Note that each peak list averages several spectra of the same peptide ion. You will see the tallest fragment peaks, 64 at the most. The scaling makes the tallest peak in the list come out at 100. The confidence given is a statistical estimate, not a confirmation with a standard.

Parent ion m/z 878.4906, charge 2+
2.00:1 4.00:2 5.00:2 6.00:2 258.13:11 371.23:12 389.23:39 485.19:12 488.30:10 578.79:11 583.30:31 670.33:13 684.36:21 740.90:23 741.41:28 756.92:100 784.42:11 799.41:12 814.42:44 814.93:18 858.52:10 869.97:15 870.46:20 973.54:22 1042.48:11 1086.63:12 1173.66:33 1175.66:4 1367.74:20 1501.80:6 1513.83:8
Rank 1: KDPLESIDSGLLVIEK [very strong]
Theoretical neutral mass: 1754.9666 Da; Share of listed intensity explained: 87%; Cleavages seen: 10 of 15
What each peak is: 258.13: y2-H2O | 371.23: y3-H2O | 389.23: y3 | 488.30: y4 | 583.30: b5 | 670.33: b6 | 684.36: b13++ | 740.90: b14++ | 741.41: b14++ iso1 | 756.92: y14++ | 814.42: y15++ | 814.93: y15++ iso1 | 858.52: y8 | 869.97: precursor-NH3++ | 870.46: precursor-NH3++ iso1 | 973.54: y9 | 1042.48: b10 | 1086.63: y10 | 1173.66: y11 | 1367.74: b13

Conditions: The origin of the sample is Zea mays. Method used for fragmentation: CID.